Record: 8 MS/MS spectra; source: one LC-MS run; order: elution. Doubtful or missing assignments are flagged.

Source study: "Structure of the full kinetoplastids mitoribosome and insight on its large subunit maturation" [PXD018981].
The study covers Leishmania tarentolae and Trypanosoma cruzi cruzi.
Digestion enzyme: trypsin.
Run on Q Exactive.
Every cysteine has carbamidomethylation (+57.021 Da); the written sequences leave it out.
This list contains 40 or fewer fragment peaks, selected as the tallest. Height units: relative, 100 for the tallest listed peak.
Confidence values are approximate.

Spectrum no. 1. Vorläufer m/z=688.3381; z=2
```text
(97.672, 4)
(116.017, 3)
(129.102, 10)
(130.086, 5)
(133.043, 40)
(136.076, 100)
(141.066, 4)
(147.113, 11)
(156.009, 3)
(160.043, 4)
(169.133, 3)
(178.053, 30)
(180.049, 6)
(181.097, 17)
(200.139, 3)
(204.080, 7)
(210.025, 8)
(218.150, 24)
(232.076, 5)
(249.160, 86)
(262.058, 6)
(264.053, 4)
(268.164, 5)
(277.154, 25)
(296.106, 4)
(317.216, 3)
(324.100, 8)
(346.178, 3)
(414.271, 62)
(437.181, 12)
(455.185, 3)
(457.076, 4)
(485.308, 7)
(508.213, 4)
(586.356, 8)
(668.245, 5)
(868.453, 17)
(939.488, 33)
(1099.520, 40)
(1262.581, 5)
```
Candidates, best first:
- IYCAN[-17.0265]GQTAPVAK: about even, 50%
- IYCANGQ[-17.0265]TAPVAK: less likely, 20%
The site of the modification is ambiguous.
Measured neutral mass: 1374.662 Da
Peaks accounted for (first sequence):
147.11 → y1
218.15 → y2
317.22 → y3
414.27 → y4
485.31 → y5
586.36 → y6
868.45 → y9
939.49 → y10
1099.52 → y11
1262.58 → y12
277.15 → b2
437.18 → b3
129.10 → y1-H2O
130.09 → y1-NH3
200.14 → y2-H2O
249.16 → a2
204.08 → int. CA-CO
232.08 → int. CA
268.16 → int. APV
296.11 → int. YC-CO
324.10 → int. YC
133.04 → Imm-C(cam)
136.08 → Imm-Y

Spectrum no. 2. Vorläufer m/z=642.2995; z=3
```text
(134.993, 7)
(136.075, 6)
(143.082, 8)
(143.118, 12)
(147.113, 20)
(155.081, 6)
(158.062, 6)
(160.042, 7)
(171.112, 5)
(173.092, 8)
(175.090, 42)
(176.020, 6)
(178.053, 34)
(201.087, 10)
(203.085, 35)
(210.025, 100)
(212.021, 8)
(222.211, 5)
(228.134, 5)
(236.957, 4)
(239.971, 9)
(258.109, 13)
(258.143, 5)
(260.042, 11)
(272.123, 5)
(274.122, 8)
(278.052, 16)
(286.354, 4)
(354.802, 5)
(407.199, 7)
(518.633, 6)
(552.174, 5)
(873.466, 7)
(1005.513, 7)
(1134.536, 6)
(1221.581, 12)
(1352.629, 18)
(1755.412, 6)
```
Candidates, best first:
- MAAEGIMSEDQLNKMEK: almost certain, 99%
PTMs: none; Bonds covered: 8 of 16; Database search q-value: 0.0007; Species: Leishmania tarentolae; Measured neutral mass: 1923.877 Da; Peptide ends: one end was not made by the enzyme
Peaks accounted for:
147.11 → y1
407.20 → y3
1005.51 → y8
1134.54 → y9
1221.58 → y10
1352.63 → y11
203.09 → b2
274.12 → b3
258.14 → y2-H2O
873.47 → y7-NH3
175.09 → a2
258.11 → int. AEG
272.12 → int. AAE

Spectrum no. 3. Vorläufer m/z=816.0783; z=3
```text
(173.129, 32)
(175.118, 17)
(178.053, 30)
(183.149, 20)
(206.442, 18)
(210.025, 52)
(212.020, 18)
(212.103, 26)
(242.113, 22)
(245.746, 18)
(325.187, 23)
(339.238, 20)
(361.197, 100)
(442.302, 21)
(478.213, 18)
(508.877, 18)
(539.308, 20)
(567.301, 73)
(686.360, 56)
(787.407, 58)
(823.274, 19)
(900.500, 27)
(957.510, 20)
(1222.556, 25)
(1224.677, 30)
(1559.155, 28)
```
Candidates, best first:
- RVSSHPAGGGN[+0.9840]GGSPNLLTPLDWR: highly likely, 90%
PTMs: deamidation on N11; Bonds covered: 7 of 23; Species: Leishmania tarentolae; Measured neutral mass: 2445.213 Da
Peaks accounted for:
175.12 → y1
361.20 → y2
686.36 → y5
787.41 → y6
900.50 → y7
1224.68 → y10
567.30 → b5
1222.56 → b14
539.31 → a5
212.10 → int. PN
242.11 → int. GSP
325.19 → int. PNL

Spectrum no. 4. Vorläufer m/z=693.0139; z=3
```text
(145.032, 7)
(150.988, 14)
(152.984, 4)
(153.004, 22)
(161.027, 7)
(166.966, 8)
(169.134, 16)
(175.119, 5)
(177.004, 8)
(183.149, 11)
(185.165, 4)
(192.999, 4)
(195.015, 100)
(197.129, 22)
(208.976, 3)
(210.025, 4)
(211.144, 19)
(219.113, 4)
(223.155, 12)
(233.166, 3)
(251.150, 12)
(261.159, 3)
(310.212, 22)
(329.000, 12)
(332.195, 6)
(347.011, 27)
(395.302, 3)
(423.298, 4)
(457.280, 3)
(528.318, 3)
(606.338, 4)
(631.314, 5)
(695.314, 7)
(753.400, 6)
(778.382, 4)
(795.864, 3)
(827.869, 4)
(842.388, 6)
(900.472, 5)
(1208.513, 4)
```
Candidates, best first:
- LPVIFAVEN[+0.9840]NHFGM[+15.9949]GTSAR: about even, 45%
- LPVIFAVENN[+0.9840]HFGM[+15.9949]GTSAR: about even, 40%
The site of the modification is ambiguous.
Species: Leishmania tarentolae; Measured neutral mass: 2076.020 Da
Peaks accounted for (first sequence):
175.12 → y1
695.31 → y7
842.39 → y8
1208.51 → y11
827.87 → y15++
211.14 → b2
310.21 → b3
423.30 → b4
631.31 → y7-CH4SO
778.38 → y8-CH4SO
795.86 → y15-CH4SO++
183.15 → a2
395.30 → a4

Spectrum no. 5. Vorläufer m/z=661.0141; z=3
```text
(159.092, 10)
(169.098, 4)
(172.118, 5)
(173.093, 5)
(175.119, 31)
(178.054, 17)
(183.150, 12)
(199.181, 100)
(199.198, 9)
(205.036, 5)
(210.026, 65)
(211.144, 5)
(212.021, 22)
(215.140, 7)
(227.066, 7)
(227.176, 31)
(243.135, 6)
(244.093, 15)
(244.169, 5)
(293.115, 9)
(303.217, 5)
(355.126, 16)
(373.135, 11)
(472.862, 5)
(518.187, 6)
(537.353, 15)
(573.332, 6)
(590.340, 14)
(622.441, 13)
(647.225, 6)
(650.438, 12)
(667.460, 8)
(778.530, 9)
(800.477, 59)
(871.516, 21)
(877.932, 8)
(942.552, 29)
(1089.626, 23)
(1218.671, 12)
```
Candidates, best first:
- LLEDQYEFAAPLWTKR as its M+1 isotope: almost certain, 99%
PTMs: none; Bonds covered: 9 of 15; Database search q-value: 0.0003; Species: Leishmania tarentolae; Measured neutral mass: 1980.020 Da (M+1 peak)
Peaks accounted for:
175.12 → y1
303.22 → y2
590.34 → y4
800.48 → y6
871.52 → y7
942.55 → y8
1089.63 → y9
1218.67 → y10
227.18 → b2
199.18 → a2
169.10 → int. AP
183.15 → int. PL-CO
211.14 → int. PL
215.14 → int. LE-CO
243.14 → int. LE
244.09 → int. DQ
293.12 → int. YE
355.13 → int. EDQ-H2O
373.14 → int. EDQ
159.09 → Imm-W

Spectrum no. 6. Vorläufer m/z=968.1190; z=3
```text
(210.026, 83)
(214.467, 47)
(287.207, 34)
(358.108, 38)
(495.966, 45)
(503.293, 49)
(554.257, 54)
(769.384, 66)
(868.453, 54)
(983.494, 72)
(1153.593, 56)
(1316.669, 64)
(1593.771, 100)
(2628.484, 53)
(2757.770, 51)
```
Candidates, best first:
- SAGTTTAGDVSCSIYNYAVDVHELQSR as its M+1 isotope: highly likely, 90%
PTMs: only the fixed ones; Bonds covered: 7 of 26; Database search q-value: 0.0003; Species: Leishmania tarentolae; Measured neutral mass: 2901.335 Da (M+1 peak)
Peaks accounted for:
503.29 → y4
769.38 → y6
868.45 → y7
983.49 → y8
1153.59 → y10
1316.67 → y11
1593.77 → y13
554.26 → int. IYNY

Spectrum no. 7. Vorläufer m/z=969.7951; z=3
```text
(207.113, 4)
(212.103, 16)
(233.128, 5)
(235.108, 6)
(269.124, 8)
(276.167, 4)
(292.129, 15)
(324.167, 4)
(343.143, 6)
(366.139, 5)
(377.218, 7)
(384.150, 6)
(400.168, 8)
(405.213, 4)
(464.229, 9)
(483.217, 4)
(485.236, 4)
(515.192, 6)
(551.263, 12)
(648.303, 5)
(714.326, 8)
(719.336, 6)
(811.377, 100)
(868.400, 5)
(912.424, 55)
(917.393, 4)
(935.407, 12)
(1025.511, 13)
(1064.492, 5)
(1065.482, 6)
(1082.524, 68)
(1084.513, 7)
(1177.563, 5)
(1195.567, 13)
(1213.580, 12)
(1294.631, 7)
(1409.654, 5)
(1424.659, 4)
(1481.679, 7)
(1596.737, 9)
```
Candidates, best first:
- YAGLQDASEFIVDGPNM[+15.9949]GLTPYSGMTR as its M+1 isotope: highly likely, 85%
PTMs: oxidation on M17; Bonds covered: 17 of 26; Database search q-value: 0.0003; Species: Leishmania tarentolae; Measured neutral mass: 2906.363 Da (M+1 peak)
Peaks accounted for:
276.17 → y2
464.23 → y4
551.26 → y5
714.33 → y6
811.38 → y7
912.42 → y8
1025.51 → y9
1082.52 → y10
235.11 → b2
292.13 → b3
405.21 → b4
648.30 → b6
719.34 → b7
935.41 → b9
1195.57 → b11
1294.63 → b12
1409.65 → b13
917.39 → b9-H2O
1177.56 → b11-H2O
207.11 → a2
377.22 → a4
212.10 → int. PN
269.12 → int. GPN
384.15 → int. DGPN

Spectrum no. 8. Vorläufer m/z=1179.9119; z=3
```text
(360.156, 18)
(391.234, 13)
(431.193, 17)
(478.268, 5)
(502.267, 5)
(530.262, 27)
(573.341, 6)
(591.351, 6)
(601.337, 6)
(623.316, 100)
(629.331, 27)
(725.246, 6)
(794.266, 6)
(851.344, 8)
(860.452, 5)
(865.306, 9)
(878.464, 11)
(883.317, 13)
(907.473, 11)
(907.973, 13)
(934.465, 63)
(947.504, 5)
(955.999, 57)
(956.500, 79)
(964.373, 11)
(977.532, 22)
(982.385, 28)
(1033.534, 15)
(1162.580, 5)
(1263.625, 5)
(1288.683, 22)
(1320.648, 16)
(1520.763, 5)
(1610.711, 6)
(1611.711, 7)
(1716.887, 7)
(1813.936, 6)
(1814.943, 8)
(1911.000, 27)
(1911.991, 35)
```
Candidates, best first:
- MDYDEASAVP[+15.9949]FDAVVPPPVSIGTEVPVDPSTYR as its M+1 isotope: highly likely, 90%
PTMs: oxidation on P10; Bonds covered: 13 of 32; Species: Leishmania tarentolae; Measured neutral mass: 3536.714 Da (M+1 peak)
Peaks accounted for:
623.32 → y5
934.47 → y8
1033.53 → y9
1162.58 → y10
1263.63 → y11
1320.65 → y12
1520.76 → y14
1716.89 → y16
1813.94 → y17
907.47 → y17++
1911.00 → y18
956.00 → y18++
725.25 → b6
883.32 → b8
982.39 → b9
794.27 → b7-H2O
865.31 → b8-H2O
964.37 → b9-H2O
391.23 → int. VPPP
478.27 → int. PPPVS
591.35 → int. PPPVSI
907.97 → y17++ M+1
956.50 → y18++ M+1
1814.94 → y17 M+1
1911.99 → y18 M+1